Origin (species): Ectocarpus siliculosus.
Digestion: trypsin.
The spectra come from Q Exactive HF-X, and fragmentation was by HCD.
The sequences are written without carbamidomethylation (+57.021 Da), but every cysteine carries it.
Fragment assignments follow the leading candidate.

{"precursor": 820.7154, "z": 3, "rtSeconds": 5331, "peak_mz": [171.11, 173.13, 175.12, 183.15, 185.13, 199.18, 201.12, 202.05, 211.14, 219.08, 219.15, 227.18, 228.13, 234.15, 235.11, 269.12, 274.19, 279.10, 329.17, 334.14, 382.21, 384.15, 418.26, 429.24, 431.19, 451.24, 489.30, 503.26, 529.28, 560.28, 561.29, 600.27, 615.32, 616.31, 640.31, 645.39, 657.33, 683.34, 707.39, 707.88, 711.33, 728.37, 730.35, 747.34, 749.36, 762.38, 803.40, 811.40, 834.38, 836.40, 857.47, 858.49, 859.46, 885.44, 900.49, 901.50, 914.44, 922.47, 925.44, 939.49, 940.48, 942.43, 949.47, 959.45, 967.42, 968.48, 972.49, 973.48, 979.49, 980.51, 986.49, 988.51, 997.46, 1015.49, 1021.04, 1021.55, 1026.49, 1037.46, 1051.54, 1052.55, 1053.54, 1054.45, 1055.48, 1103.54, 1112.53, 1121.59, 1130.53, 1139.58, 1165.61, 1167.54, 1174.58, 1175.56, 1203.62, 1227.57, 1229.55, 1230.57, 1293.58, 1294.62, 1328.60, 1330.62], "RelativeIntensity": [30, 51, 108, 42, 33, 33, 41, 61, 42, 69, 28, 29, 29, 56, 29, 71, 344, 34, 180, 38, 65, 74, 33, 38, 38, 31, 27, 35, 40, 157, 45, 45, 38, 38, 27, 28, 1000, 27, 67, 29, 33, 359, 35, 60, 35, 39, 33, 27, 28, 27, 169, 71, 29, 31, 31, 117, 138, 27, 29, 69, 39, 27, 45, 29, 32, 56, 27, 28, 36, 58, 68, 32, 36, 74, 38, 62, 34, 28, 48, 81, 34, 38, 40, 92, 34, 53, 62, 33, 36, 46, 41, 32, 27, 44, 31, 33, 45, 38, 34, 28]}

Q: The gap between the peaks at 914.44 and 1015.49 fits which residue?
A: Observed 101.05, residue mass 101.05, matched to threonine (T).

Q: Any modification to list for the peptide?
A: Yes, list oxidation on M2.

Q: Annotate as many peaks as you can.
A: [(175.12, "y1"), (274.19, "y2"), (503.26, "y5"), (560.28, "y6"), (657.33, "y7"), (329.17, "y7++"), (728.37, "y8"), (914.44, "y9"), (1015.49, "y10"), (1130.53, "y11"), (1293.58, "y12"), (219.08, "b2"), (600.27, "b6"), (747.34, "b7"), (834.38, "b8"), (997.46, "b9"), (1054.45, "b10"), (1167.54, "b11"), (1330.62, "b12"), (640.31, "y7-NH3"), (711.33, "y8-NH3"), (1112.53, "y11-H2O"), (1037.46, "b10-NH3"), (1230.57, "parent++"), (171.11, "internal-GL"), (228.13, "internal-NL"), (235.11, "internal-FS"), (269.12, "internal-PGN"), (279.10, "internal-YD"), (382.21, "internal-PGNL"), (384.15, "internal-PGGGD"), (529.28, "internal-PGNLF"), (616.31, "internal-PGNLFS")]

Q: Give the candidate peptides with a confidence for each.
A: AM[+15.9949]PGNLFSYGLYDTWAPGGGDVR, probability 0.99

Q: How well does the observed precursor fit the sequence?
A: Using the theoretical m/z of 820.7145, one obtains an error of +1.1 ppm.